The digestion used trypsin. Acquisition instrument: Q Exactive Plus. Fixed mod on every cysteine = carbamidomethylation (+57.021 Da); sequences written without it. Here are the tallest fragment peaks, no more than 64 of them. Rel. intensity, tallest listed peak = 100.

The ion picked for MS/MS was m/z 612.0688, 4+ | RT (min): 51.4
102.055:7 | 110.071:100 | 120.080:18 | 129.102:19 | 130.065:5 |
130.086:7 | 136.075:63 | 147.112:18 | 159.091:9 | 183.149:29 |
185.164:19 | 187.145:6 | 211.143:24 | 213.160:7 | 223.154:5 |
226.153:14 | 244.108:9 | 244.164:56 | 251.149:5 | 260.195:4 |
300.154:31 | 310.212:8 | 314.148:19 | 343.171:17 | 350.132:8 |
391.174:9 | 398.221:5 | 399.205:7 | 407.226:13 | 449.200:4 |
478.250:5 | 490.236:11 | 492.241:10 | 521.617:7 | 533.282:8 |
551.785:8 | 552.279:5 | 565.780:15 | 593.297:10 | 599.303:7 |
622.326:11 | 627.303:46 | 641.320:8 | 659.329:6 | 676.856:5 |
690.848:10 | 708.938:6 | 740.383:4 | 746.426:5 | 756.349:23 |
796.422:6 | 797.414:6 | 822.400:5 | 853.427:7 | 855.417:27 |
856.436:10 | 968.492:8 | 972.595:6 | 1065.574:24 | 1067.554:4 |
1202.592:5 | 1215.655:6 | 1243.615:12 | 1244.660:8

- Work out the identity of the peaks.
  y(1) (147.112), y(2) (244.164), y(3) (407.226), y(5) (593.297), y(6) (756.349), y(7) (855.417), y(8) (968.492), y(9) (1065.574), y(9) 2+ (533.282), y(10) (1202.592), y(14) 2+ (853.427), b(3) (343.171), b(4) (490.236), b(5) (627.303), b(5) 2+ (314.148), b(6) (740.383), b(7) (797.414), b(7) 2+ (399.205), b(8) 2+ (492.241), b(9) 2+ (565.780), b(10) (1243.615), b(10) 2+ (622.326), b(11) 2+ (690.848), y(1)-H2O (129.102), y(1)-NH3 (130.086), y(2)-H2O (226.153), a(5) (599.303), int. PL-CO (183.149), int. LV-CO (185.164), int. PL (211.143), int. LV (213.160), int. HI-CO (223.154), int. GW (244.108), int. HI (251.149), int. PLV (310.212), int. YGE (350.132), int. GWF (391.174), int. VYGE (449.200), immonium E (102.055), immonium H (110.071), immonium F (120.080), immonium Y (136.075), immonium W (159.091)

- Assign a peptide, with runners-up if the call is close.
  ARDFHIGWFIHPLVYGEYPK
Probability: 99%

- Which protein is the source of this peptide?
  Beta-glucosidase 44 (BGLU44, Q9LV33), residues 295 to 314 (other genes whose proteins hold it: 4).

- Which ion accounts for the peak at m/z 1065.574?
  The ion y(9) accounts for m/z 1065.574: the last 9 residues (PLVYGEYPK), charge 1+.

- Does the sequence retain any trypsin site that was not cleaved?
  1 found, after R2.